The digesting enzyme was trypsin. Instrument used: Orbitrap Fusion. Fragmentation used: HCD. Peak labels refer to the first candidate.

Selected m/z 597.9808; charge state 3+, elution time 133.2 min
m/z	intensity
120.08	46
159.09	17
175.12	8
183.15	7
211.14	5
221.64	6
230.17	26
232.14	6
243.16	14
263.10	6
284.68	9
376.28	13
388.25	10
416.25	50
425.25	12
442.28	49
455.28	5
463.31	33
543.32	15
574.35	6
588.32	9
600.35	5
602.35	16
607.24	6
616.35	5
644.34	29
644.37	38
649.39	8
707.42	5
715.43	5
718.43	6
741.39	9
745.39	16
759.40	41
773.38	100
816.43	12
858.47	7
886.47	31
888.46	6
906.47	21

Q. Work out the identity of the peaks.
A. 120.08 [imm. F]; 159.09 [imm. W]; 175.12 [y1]; 183.15 [int PL-CO]; 211.14 [int PL]; 221.64 [y4^2]; 230.17 [tag ion]; 232.14 [y2]; 263.10 [int FD]; 388.25 [a1]; 416.25 [b1]; 425.25 [y4-NH3]; 442.28 [y4]; 543.32 [y5]; 616.35 [a3]; 644.34 [b3]; 644.37 [y6]; 741.39 [y7-H2O]; 745.39 [a4]; 759.40 [y7]; 773.38 [b4]; 858.47 [a5]; 886.47 [b5]; 888.46 [y8-H2O]; 906.47 [y8]

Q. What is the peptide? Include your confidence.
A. (+229.16)-WPMELFDTTPLGR [99%]

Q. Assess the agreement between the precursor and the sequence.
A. Theory gives m/z 597.9816; the error is then -1.3 ppm.